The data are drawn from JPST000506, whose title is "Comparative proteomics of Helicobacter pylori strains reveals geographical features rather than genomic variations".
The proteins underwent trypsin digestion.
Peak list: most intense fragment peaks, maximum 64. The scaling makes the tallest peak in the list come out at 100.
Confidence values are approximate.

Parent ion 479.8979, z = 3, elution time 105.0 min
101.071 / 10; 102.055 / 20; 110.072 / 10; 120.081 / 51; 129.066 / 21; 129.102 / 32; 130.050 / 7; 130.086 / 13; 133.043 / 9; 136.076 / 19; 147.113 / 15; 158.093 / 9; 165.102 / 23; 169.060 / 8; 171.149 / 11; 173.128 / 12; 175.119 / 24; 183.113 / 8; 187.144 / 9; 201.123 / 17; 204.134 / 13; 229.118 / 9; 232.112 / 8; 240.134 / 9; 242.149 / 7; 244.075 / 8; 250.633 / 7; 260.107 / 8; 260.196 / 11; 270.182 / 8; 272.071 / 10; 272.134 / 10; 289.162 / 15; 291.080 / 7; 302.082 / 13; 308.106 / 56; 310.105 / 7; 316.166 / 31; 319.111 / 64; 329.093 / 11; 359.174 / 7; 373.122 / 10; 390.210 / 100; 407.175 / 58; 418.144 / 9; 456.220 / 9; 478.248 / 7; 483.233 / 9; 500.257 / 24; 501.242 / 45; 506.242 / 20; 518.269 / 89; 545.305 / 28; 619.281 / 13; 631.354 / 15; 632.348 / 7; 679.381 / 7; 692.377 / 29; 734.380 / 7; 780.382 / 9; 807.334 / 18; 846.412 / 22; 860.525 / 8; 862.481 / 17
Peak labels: y1 175.119, y2 289.162, y3 390.210, y4 518.269, y5 631.354, b2 308.106, b3 407.175, b4 506.242, b7 807.334, y1-NH3 158.093, y2-NH3 272.134, y4-H2O 500.257, y4-NH3 501.242, y4-H2O++ 250.633, a4 478.248, internal VE-CO 201.123, internal VE 229.118, internal C(+57.02)V-CO 232.112, internal LQ 242.149, internal C(+57.02)V 260.107, internal C(+57.02)VV 359.174, immonium Q 101.071, immonium E 102.055, immonium F 120.081, immonium C(cam) 133.043
Best match: FC(+57.02)VVEGDLQTNR (0.99)
Formula: C60H96N18O21S; Intensity explained: 53%; Observed mass: 1436.672 Da